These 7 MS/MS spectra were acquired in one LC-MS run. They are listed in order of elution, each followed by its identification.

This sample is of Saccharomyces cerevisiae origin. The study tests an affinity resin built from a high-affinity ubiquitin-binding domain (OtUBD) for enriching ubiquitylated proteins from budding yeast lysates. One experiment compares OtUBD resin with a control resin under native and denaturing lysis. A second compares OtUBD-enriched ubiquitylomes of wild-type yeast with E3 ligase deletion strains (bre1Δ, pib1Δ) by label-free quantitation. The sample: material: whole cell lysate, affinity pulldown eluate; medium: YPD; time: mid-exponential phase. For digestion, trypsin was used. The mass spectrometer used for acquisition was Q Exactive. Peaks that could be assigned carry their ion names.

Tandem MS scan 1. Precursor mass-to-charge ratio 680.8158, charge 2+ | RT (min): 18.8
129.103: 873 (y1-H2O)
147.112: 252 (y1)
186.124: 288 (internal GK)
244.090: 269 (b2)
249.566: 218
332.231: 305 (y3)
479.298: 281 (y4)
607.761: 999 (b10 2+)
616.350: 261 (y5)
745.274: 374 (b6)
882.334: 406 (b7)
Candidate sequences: {"DQDDRDHFGKK": 0.95}
Molecular formula: C56H85N19O21 | Precursor mass error: +0.2 ppm | Protein match: DNA-directed RNA polymerase II subunit RPB2 (RPB2, P08518) | Stretches of unproven order: D1-Q2, D3-D6, G9-K10

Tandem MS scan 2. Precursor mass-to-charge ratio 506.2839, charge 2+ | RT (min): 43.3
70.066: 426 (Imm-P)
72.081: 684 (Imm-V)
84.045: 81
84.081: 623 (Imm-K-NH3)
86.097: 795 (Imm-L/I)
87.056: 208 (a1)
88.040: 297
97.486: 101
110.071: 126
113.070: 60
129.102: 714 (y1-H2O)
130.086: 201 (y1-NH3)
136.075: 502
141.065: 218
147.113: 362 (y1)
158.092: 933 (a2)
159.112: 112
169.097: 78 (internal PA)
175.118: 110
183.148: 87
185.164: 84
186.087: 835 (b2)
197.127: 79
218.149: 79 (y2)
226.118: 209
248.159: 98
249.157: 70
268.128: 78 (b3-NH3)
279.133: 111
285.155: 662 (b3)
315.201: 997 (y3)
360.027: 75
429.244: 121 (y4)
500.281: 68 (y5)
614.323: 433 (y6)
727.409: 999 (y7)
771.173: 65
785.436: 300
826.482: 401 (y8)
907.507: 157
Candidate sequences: {"NAVLNANPAK": 0.99}
Molecular formula: C43H74N14O14 | Precursor mass error: +2.3 ppm | Protein match: Dol-P-Man:Man(5)GlcNAc(2)-PP-Dol alpha-1,3-mannosyltransferase (ALG3, P38179) | Stretches of unproven order: N1-A2

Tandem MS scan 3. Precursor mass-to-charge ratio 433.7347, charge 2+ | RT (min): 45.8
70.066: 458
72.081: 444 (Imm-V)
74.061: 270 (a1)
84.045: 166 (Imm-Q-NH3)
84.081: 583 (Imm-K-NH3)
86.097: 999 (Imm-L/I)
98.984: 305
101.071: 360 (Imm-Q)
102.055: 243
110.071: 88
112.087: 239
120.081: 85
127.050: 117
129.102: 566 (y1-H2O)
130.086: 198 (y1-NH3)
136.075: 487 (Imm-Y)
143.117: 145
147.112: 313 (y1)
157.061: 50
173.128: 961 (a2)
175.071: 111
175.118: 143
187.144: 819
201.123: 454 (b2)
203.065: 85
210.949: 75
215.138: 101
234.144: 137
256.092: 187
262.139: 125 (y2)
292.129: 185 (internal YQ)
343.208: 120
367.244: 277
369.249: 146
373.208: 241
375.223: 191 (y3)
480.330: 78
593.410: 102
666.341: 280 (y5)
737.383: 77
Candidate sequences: {"TVYQIDK": 0.90}
Molecular formula: C39H63N9O13 | Precursor mass error: +0.4 ppm | Protein match: ATP-dependent RNA helicase HAS1 (HAS1, Q03532) | Stretches of unproven order: T1-V2, Y3-Q4

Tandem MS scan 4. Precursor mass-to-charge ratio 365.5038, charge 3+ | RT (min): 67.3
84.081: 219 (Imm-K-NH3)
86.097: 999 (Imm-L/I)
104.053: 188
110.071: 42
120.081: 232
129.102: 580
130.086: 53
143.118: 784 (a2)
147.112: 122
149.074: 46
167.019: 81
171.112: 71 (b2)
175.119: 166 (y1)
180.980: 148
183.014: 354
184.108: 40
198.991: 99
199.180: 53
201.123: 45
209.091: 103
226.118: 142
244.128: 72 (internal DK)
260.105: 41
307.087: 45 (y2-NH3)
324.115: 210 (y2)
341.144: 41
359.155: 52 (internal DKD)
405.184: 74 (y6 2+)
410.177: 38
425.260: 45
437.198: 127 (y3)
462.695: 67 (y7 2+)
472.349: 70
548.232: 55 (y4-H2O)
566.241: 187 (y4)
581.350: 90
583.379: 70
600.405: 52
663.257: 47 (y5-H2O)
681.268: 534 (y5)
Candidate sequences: {"GLDKDELC[Methylthio]R": 0.99}
Molecular formula: C43H75N13O16S2 | Precursor mass error: -0.0 ppm | Protein match: NAD-specific glutamate dehydrogenase (GDH2, P33327) | Stretches of unproven order: G1-L2

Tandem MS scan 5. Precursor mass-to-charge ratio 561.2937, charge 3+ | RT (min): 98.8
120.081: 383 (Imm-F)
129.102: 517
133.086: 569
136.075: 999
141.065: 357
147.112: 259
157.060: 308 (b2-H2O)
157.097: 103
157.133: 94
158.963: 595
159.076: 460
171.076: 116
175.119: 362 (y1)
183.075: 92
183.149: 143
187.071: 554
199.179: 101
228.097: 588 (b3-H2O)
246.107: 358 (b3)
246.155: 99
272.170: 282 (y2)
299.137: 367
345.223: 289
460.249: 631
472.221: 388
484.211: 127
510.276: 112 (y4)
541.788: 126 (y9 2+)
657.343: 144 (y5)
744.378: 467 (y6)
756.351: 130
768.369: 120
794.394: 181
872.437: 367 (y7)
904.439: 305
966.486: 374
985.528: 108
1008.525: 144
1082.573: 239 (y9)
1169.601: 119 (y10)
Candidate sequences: {"SSAIGPSPLQSFTHPR": 0.99}
Molecular formula: C74H116N22O23 | Precursor mass error: +0.5 ppm | Protein match: Sporulation protein RMD8 (RMD8, P43620) | Stretches of unproven order: S1-A3, I4-P6, P8-L9, T13-H14

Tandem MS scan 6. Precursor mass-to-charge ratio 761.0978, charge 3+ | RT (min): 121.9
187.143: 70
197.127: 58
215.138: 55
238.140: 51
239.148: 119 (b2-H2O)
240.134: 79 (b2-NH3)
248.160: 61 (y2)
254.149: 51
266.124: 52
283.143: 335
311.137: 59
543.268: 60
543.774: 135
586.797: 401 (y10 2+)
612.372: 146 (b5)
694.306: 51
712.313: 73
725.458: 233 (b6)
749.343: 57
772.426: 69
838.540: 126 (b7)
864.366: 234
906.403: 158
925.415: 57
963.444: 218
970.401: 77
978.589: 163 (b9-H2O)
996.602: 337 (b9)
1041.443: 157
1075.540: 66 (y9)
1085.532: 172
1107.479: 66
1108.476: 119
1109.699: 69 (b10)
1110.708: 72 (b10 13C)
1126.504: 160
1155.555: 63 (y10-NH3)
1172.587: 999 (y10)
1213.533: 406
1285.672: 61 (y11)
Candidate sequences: {"KQILEILSALPNDQKENVTK": 0.90}
Molecular formula: C100H173N27O33 | Precursor mass error: +1.2 ppm | Protein match: Vacuolar-sorting protein BRO1 (BRO1, P48582) | Stretches of unproven order: K1-E5, S8-A9, N12-V18, T19-K20

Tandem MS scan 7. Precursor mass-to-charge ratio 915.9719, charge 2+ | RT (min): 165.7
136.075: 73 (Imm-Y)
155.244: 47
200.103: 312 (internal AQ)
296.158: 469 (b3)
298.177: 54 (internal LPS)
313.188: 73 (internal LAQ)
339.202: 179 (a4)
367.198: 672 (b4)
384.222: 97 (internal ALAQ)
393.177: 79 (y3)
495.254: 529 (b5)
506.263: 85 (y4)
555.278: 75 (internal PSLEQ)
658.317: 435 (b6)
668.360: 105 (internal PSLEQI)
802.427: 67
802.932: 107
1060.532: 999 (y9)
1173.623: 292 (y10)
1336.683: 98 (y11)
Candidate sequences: {"[Gln->pyro-Glu]-QALAQYLPSLEQIMDK": 0.90}
Molecular formula: C82H131N19O26S | Precursor mass error: +3.2 ppm | Protein match: C-22 sterol desaturase ERG5 (ERG5, P54781) | Stretches of unproven order: Q1-L3, P8-Q12, M14-K16